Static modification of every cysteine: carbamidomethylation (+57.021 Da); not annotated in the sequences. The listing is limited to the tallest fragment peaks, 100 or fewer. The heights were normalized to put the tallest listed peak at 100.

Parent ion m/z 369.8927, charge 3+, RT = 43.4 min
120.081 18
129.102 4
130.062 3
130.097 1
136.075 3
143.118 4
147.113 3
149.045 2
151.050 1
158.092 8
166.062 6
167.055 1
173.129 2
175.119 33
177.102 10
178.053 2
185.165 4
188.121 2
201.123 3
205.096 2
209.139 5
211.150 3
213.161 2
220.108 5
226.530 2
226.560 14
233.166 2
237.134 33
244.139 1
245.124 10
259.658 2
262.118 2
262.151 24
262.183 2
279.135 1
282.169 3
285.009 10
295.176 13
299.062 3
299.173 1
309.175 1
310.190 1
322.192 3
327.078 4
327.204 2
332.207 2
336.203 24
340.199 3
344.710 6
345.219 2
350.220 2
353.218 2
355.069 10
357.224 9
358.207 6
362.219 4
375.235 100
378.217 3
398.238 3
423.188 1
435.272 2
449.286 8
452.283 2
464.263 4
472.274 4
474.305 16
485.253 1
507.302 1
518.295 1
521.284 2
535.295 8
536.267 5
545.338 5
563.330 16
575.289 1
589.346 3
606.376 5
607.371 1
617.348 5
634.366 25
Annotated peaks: 175.119 y1 +R, 262.151 y2 +S, 375.235 y3 +L, 188.121 y3²⁺, 474.305 y4 +V, 545.338 y5 +A, 237.134 b2 +VH, 336.203 b3 +V, 449.286 b4 +L, 563.330 b5 +N, 282.169 b5²⁺, 634.366 b6 +A, 158.092 y1-NH3, 244.139 y2-H2O, 245.124 y2-NH3, 357.224 y3-H2O, 358.207 y3-NH3, 309.175 b6-NH3²⁺, 209.139 a2, 606.376 a6, 173.129 LS-CO internal, 185.165 VL-CO internal, 201.123 LS internal, 213.161 VL internal, 299.173 LNA internal, 327.204 VLN internal, 350.220 HVL internal, 398.238 VLNA internal, 464.263 HVLN internal
Call: VHVLNAVLSR
Reliability: very high, 99%
Chemical formula: C49H86N16O13; Bonds covered: 8 of 9; Source protein: LuxR family transcriptional regulator (CBS1_07530, A0ABX5QSV3); Protein's organism: Fervidobacterium changbaicum; Neutral mass: 1106.656 Da; Order taken from the database: V1-H2

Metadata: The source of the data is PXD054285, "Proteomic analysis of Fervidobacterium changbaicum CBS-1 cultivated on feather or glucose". The sample originates from Fervidobacterium changbaicum. Digestion: trypsin. Acquisition was done on Orbitrap Exploris 480.